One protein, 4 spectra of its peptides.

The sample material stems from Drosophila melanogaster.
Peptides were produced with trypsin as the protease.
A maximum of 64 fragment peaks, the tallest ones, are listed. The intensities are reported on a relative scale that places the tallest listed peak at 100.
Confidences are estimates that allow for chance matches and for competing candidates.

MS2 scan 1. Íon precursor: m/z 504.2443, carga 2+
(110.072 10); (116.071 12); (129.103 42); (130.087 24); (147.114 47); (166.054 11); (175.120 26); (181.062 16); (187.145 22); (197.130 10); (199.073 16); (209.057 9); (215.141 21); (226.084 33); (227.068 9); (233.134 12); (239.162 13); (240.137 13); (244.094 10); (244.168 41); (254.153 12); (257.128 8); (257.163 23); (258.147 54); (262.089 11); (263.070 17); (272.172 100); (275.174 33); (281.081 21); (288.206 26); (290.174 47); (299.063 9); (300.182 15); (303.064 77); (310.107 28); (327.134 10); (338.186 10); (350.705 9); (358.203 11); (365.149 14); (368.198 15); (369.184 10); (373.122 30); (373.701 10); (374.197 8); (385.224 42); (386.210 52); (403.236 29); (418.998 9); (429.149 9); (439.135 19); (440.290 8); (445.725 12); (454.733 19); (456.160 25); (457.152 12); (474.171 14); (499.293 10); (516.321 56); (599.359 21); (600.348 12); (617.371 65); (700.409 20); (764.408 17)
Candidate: ENM(+15.99)TLQQK [confident, 99%]
Annotated peaks:
129.103 → y(1)-H2O
130.087 → y(1)-NH3
147.114 → y(1)
226.084 → b(2)-H2O
227.068 → b(2)-NH3
244.094 → b(2)
257.163 → y(2)-H2O
258.147 → y(2)-NH3
275.174 → y(2)
300.182 → y(5)-H2O++
327.134 → b(3)-CH4SO
373.122 → b(3)-H2O
373.701 → y(6)-H2O++
374.197 → y(6)-NH3++
385.224 → y(3)-H2O
386.210 → y(3)-NH3
403.236 → y(3)
474.171 → b(4)-H2O
499.293 → y(4)-NH3
516.321 → y(4)
599.359 → y(5)-H2O
600.348 → y(5)-NH3
617.371 → y(5)
700.409 → y(6)-CH4SO
764.408 → y(6)

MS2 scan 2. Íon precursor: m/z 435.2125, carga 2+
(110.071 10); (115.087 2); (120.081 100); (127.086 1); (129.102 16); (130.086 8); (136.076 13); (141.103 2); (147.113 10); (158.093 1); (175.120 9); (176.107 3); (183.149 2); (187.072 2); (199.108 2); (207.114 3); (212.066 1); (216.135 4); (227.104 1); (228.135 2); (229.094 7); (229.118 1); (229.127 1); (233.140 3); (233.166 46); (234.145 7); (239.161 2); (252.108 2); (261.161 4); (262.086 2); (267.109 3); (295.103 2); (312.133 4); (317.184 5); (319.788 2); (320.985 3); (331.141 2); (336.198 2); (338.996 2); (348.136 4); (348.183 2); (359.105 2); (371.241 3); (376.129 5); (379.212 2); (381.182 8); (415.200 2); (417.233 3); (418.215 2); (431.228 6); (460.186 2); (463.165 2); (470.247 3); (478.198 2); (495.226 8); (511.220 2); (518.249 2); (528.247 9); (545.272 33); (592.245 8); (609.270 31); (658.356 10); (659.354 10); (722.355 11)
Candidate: FINNM(+15.99)SK [confident, 99%]
Annotated peaks:
120.081 → imm(F)
129.102 → y(1)-H2O
130.086 → y(1)-NH3
147.113 → y(1)
216.135 → y(2)-H2O
228.135 → internal IN
229.094 → internal NN
233.166 → a(2)
234.145 → y(2)
261.161 → b(2)
262.086 → internal NM(+15.99)
317.184 → y(3)-CH4SO
376.129 → internal NNM(+15.99)
381.182 → y(3)
431.228 → y(4)-CH4SO
463.165 → internal NNM(+15.99)S
478.198 → y(4)-NH3
495.226 → y(4)
545.272 → y(5)-CH4SO
592.245 → y(5)-NH3
609.270 → y(5)
658.356 → y(6)-CH4SO
722.355 → y(6)

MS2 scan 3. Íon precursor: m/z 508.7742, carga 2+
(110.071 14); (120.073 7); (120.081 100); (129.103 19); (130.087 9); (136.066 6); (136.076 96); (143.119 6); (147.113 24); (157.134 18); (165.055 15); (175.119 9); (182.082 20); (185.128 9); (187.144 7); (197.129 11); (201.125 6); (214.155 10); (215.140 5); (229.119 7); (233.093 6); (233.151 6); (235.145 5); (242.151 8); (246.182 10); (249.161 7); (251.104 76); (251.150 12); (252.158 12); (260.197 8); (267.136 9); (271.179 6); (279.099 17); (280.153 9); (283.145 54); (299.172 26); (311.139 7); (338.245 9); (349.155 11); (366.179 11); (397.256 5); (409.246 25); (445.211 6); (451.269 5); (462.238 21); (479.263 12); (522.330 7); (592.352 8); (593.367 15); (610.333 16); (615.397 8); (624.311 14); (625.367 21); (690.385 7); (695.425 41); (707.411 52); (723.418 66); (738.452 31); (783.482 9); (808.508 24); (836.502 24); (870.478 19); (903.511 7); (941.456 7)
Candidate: DYIDLHIK [confident, 99%]
Annotated peaks:
110.071 → imm(H)
129.103 → y(1)-H2O
130.087 → y(1)-NH3
136.076 → imm(Y)
147.113 → y(1)
251.104 → a(2)
260.197 → y(2)
279.099 → b(2)
366.179 → internal DLH
397.256 → y(3)
479.263 → internal IDLH
625.367 → y(5)
738.452 → y(6)

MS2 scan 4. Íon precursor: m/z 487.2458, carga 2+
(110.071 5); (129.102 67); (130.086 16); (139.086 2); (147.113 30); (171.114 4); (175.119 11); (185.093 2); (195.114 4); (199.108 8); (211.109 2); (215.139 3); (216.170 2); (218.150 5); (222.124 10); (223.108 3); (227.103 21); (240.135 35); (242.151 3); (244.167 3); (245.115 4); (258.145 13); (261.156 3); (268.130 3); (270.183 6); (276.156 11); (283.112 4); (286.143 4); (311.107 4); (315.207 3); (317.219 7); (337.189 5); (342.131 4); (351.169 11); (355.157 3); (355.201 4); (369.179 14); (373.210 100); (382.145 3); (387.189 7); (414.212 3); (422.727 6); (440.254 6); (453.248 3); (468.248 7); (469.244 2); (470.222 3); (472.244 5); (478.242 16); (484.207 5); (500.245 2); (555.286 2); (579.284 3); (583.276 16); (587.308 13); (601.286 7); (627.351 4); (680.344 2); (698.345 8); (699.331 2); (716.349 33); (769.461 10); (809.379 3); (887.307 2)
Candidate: EKEVDPEK [confident, 99%]
Annotated peaks:
129.102 → y(1)-H2O
130.086 → y(1)-NH3
147.113 → y(1)
199.108 → internal PE-CO
227.103 → internal PE
240.135 → b(2)-H2O
258.145 → b(2)
276.156 → y(2)
342.131 → internal DPE
355.201 → y(3)-H2O
369.179 → b(3)-H2O
373.210 → y(3)
387.189 → b(3)
414.212 → y(7)-NH3++
422.727 → y(7)++
468.248 → b(4)-H2O
470.222 → y(4)-H2O
472.244 → internal KEVD
478.242 → parent-H2O++
583.276 → b(5)-H2O
587.308 → y(5)
601.286 → b(5)
698.345 → b(6)
699.331 → y(6)-NH3
716.349 → y(6)
809.379 → b(7)-H2O

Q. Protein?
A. DNA topoisomerase 2 (Top2, P15348).

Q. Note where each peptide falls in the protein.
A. DYIDLHIK (250-257), ENMTLQQK (360-367), FINNMSK (379-385), EKEVDPEK (1105-1112).

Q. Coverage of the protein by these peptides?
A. Coverage: 31 of 1447 residues, 2%.